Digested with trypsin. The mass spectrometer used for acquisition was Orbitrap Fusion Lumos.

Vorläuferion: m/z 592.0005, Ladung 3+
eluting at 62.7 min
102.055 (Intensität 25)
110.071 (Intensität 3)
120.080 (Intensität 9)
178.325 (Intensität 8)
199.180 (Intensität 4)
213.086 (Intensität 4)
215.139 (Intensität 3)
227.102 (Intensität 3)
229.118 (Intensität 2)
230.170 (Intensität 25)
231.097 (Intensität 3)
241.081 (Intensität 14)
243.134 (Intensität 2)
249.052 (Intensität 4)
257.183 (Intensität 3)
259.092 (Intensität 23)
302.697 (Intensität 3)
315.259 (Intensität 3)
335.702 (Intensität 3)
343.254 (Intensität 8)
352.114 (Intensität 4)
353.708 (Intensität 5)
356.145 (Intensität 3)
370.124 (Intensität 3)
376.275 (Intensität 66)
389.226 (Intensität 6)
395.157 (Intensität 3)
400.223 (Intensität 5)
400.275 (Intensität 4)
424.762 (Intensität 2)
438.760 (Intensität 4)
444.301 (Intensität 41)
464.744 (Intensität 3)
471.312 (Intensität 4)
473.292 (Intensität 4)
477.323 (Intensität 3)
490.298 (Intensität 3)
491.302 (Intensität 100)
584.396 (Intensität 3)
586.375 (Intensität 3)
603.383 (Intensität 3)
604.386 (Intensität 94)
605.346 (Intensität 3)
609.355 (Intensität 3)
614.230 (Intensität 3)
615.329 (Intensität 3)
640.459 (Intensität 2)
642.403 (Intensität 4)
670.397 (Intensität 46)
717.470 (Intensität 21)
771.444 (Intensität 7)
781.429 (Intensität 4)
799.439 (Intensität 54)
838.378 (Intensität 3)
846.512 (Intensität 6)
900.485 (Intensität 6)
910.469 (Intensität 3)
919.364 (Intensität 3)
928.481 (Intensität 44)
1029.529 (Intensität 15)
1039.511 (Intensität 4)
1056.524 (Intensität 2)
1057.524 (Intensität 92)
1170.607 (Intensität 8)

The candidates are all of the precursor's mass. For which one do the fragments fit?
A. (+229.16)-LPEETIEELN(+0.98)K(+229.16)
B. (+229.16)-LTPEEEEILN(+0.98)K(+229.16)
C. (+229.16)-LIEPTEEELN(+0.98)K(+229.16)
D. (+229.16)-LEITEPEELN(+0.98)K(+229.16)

Answer B: (+229.16)-LTPEEEEILN(+0.98)K(+229.16). b and y ions matched in the spectrum: 7 for A, 13 for B, 6 for C and 6 for D.

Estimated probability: 0.99
Matched peaks: 102.055 = imm. E, 215.139 = int EI-28, 227.102 = int PE, 229.118 = int LN(+0.98), 230.170 = tag ion, 231.097 = int EE-28, 241.081 = int EE-18, 243.134 = int EI, 259.092 = int EE, 302.697 = y3^2, 315.259 = a1, 343.254 = b1, 356.145 = int PEE, 376.275 = y1, 444.301 = b2, 473.292 = y2-18, 491.302 = y2, 586.375 = y3-18, 604.386 = y3, 614.230 = int PEEEE, 642.403 = a4, 670.397 = b4, 717.470 = y4, 771.444 = a5, 781.429 = b5-18, 799.439 = b5, 846.512 = y5, 900.485 = a6, 910.469 = b6-18, 928.481 = b6, 1029.529 = a7, 1039.511 = b7-18, 1057.524 = b7, 1170.607 = b8